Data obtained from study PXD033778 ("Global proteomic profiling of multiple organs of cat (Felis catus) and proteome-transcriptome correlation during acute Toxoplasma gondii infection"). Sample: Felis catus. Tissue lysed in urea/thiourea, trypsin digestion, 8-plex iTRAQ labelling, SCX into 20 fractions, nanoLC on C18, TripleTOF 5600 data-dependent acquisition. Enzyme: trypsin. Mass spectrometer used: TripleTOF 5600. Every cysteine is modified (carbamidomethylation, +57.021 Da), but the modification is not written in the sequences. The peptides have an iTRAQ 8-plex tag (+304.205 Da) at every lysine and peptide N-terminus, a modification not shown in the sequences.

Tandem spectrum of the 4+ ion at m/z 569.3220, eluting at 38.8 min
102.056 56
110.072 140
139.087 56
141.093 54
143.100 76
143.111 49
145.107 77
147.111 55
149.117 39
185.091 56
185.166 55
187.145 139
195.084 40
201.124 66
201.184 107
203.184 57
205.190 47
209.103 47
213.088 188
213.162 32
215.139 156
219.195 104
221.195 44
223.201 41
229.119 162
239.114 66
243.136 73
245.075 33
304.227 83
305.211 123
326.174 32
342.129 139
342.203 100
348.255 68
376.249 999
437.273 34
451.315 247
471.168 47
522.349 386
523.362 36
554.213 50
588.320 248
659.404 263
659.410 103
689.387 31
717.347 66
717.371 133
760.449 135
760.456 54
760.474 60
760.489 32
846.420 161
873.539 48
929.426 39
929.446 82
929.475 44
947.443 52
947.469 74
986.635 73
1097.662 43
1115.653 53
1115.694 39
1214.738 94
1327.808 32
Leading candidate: APDEETLVELLTHAK
Assignment confidence: very high
Other candidates: -
Formula: C87[13C]14H168N24[15N]2O32 | Precursor mass error: -6.1 ppm | Matched intensity: 65% | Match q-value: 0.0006 | Residues the ladder does not order: P2-D3
Identified fragments:
  451.315 y1 +K
  522.349 y2 +A
  659.410 y3 +H
  760.456 y4 +T
  873.539 y5 +L
  437.273 y5^2+
  986.635 y6 +L
  1115.653 y7 +E
  1214.738 y8 +V
  1327.808 y9 +L
  376.249 b1 +A
  588.320 b3 +PD
  717.371 b4 +E
  846.420 b5 +E
  947.469 b6 +T
  1097.662 y7-H2O
  929.446 b6-H2O
  348.255 a1
  187.145 int. TL-CO
  201.124 int. VE-CO
  209.103 int. HA
  215.139 int. TL
  229.119 int. VE
  239.114 int. TH
  245.075 int. DE
  342.129 int. PDE
  342.203 int. LVE
  471.168 int. PDEE
  110.072 immonium H
  305.211 whole tag